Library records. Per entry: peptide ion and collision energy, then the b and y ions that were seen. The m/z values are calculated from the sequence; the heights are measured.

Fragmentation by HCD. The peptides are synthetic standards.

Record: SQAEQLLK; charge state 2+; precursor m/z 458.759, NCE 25
147.1128	11	y1
216.0979	46	b2
260.1969	12	y2
287.1350	5	b3
373.2809	3	y3
415.2425	4	y7++
501.3395	5	y4
630.3821	14	y5
657.3203	1	b6
701.4192	100	y6

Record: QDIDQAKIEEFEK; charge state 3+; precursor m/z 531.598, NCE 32
147.1128	63	y1
244.0928	41	b2
276.1554	30	y2
423.2238	30	y3
461.7477	23	y7++
472.2038	6	b4
497.2662	22	y8++
561.2955	21	y9++
618.8090	100	y10++
659.3197	6	b11++
675.3510	34	y11++
681.3090	60	y5
732.8644	8	y12++
794.3931	73	y6
922.4880	41	y7
993.5251	20	y8

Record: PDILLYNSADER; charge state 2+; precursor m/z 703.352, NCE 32
175.1190	11	y1
213.0870	98	b2
304.1616	50	y2
326.1711	98	b3
419.1885	5	y3
439.2551	35	b4
490.2256	4	y4
552.3392	10	b5
577.2576	12	y5
691.3005	34	y6
715.4025	2	b6
854.3639	100	y7
967.4479	92	y8
1080.5320	56	y9
1193.6161	19	y10
1308.6431	18	y11

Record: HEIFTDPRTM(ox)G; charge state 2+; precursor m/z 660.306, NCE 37
267.1088	79	b2
380.1928	16	b3
527.2612	4	b4
577.2762	100	y5
628.3090	4	b5
743.3359	12	b6
1053.5034	5	y9

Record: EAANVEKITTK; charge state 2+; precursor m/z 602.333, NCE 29
147.1128	29	y1
201.0870	43	b2
248.1605	32	y2
272.1241	15	b3
349.2082	50	y3
386.1670	19	b4
409.7527	5	y7++
462.2922	29	y4
466.7742	34	y8++
485.2354	16	b5
502.2928	100	y9++
537.8113	47	y10++
590.3872	35	y5
614.2780	6	b6
719.4298	80	y6
742.3730	3	b7
818.4982	42	y7
855.4570	11	b8
932.5411	39	y8
956.5048	8	b9
1003.5782	32	y9
1057.5524	6	b10
1074.6154	2	y10

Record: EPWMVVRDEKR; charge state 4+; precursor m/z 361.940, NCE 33
152.1106	3	y2++
175.1190	88	y1
216.6319	10	y3++
303.2139	51	y2
352.1959	13	y5++
401.7301	77	y6++
432.2565	13	y3
451.2643	100	y7++
516.7845	93	y8++
547.2834	12	y4
609.8242	10	y9++

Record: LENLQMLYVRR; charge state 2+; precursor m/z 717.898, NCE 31
175.1190	56	y1
243.1339	29	b2
331.2201	3	y2
357.1768	43	b3
419.2418	8	y6++
470.2609	12	b4
483.2711	7	y7++
539.8131	14	y8++
593.3518	8	y4
596.8346	100	y9++
598.3195	3	b5
661.3559	18	y10++
706.4359	7	y5
729.3600	4	b6
837.4764	16	y6
965.5349	14	y7
1078.6190	4	y8
1192.6619	4	y9
1260.6769	26	b10

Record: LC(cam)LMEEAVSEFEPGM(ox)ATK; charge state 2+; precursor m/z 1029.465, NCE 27
147.1128	3	y1
248.1605	4	y2
274.1220	38	b2
319.1976	7	y3
387.2061	35	b3
466.2330	2	y4
518.2465	6	b4
523.2545	3	y5
620.3073	100	y6
647.2891	7	b5
749.3498	15	y7
776.3317	7	b6
847.3688	15	b7
896.4182	21	y8
946.4373	12	b8
1025.4608	14	y9
1033.4692	2	b9
1112.4928	68	y10
1211.5613	29	y11
1282.5984	21	y12
1309.5803	2	b11
1411.6410	15	y13
1438.6229	2	b12
1540.6836	13	y14
1671.7240	9	y15
1784.8081	4	y16

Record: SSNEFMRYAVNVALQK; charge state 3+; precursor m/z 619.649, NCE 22
147.1128	6	y1
175.0713	26	b2
275.1714	5	y2
289.1143	3	b3
336.7056	7	y6++
386.2398	12	y7++
388.2554	11	y3
418.1569	16	b4
426.6871	5	b7++
459.2926	33	y4
508.2187	13	b8++
543.7373	43	b9++
558.3610	17	y5
565.2253	4	b5
581.3406	17	y10++
593.2715	23	b10++
646.8608	33	y11++
650.2930	16	b11++
672.4039	75	y6
699.8271	12	b12++
720.3950	66	y12++
735.3457	8	b13++
771.4723	42	y7
784.9163	36	y13++
791.8878	2	b14++
841.9378	100	y14++
852.3669	2	b7
885.4538	7	y15++
1005.5728	2	y9
1015.4302	2	b8
1086.4673	18	b9
1185.5358	6	b10

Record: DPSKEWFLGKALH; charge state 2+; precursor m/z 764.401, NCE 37
156.0768	100	y1
213.0870	9	b2
269.1608	14	y2
300.1190	6	b3
340.1979	8	y3
428.2140	3	b4
468.2929	2	y4
525.3143	10	y5
557.2566	6	b5
614.8455	3	y10++
638.3984	9	y6
706.8879	4	y12++
743.3359	3	b6
785.4669	8	y7
971.5461	7	y8
1003.4883	2	b8
1100.5887	5	y9

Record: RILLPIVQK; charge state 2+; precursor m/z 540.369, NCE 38
147.1128	23	y1
248.6839	2	b4++
270.1924	2	b2
275.1714	14	y2
297.2103	19	b5++
374.2398	11	y3
383.2765	10	b3
496.3606	100	b4
584.3766	5	y5
593.4133	6	b5
706.4974	90	b6
805.5658	41	b7
933.6244	9	b8

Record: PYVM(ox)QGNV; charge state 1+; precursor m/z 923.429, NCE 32
232.1292	6	y2
261.1234	100	b2
289.1506	4	y3
360.1918	85	b3
417.2092	23	y4
507.2272	84	b4
564.2446	27	y5
635.2858	26	b5
663.3130	7	y6
692.3073	8	b6
806.3502	19	b7